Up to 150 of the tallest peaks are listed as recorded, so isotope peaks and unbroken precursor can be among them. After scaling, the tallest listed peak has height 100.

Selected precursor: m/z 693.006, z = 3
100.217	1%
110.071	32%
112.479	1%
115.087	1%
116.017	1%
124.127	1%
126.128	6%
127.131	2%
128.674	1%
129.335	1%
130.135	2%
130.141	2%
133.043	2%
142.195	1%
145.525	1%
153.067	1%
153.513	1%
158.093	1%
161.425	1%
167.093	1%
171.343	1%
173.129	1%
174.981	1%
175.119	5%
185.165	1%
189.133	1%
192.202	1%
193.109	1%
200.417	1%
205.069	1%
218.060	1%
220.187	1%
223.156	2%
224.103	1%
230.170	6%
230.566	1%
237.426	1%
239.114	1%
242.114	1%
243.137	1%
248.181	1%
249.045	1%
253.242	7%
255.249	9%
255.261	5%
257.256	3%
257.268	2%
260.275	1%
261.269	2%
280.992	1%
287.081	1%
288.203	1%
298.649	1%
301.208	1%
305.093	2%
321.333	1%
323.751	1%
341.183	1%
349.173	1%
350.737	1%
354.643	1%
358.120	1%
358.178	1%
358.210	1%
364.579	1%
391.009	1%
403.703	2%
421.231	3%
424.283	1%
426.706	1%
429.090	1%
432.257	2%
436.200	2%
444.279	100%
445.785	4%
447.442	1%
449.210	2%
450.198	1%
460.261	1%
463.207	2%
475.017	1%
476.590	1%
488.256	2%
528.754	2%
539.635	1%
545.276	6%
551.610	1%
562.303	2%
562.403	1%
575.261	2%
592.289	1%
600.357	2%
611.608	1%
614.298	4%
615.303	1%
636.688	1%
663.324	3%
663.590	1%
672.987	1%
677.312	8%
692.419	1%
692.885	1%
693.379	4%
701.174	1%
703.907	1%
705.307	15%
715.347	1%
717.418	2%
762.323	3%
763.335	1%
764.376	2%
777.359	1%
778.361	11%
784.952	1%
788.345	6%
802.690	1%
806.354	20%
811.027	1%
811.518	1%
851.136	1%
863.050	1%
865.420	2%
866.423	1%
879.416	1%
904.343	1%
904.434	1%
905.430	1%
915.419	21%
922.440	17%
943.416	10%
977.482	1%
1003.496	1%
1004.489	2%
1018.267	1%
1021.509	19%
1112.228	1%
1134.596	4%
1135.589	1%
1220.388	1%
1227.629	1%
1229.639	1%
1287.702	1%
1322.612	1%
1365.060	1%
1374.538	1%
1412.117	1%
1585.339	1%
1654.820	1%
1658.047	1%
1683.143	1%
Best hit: [TMT6plex]-EEGC[Carbamidomethyl]THLVGTTAC[Carbamidomethyl]GSLR
ID confidence: 99%
Molecular formula: C81[13C]4H142N25[15N]O30S2
Monoisotopic mass: 2075.9931 Da
Bonds covered: 14 of 16
Protein match: S-methyl-5'-thioadenosine phosphorylase (MTAP, A0A3Q2G5P3)
Protein positions: 80-96
Neutral mass: 2075.996 Da
Residues whose order the peaks leave open: E1-E2, G14-S15
Ion assignments: 175.119 y1, 288.203 y2, 432.257 y4, 592.289 y5, 663.324 y6, 764.376 y7, 865.420 y8, 922.440 y9, 1021.509 y10, 1134.596 y11, 488.256 b2, 545.276 b3, 705.307 b4, 806.354 b5, 943.416 b6, 528.754 b7++, 158.093 y1-NH3, 358.210 y3-NH3, 575.261 y5-NH3, 904.434 y9-H2O, 1003.496 y10-H2O, 1004.489 y10-NH3, 788.345 b5-H2O, 463.207 b6-H2O++, 460.261 a2, 677.312 a4, 778.361 a5, 915.419 a6, 218.060 GC[Carbamidomethyl] internal, 239.114 TH internal, 287.081 C[Carbamidomethyl]GS-H2O internal, 305.093 C[Carbamidomethyl]GS internal, 110.071 immonium H, 133.043 immonium C(cam), 230.170 cleaved tag, 126.128 reporter ion, 127.131 reporter ion, 130.135 reporter ion, 130.141 reporter ion, 866.423 y8 isotope, 905.430 y9-H2O isotope

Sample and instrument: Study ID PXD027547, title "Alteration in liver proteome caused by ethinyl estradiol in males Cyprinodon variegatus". Material from Cyprinodon variegatus was analysed. Experimental condition: run type: fraction series; material: liver; sex: male; TMT mix: 5 ethinyl estradiol 100 ng/L pools and 5 solvent control (DMSO) pools; time: 7 days exposure. Protein digestion was performed with trypsin. The mass spectrometer used for acquisition was LTQ Orbitrap Elite.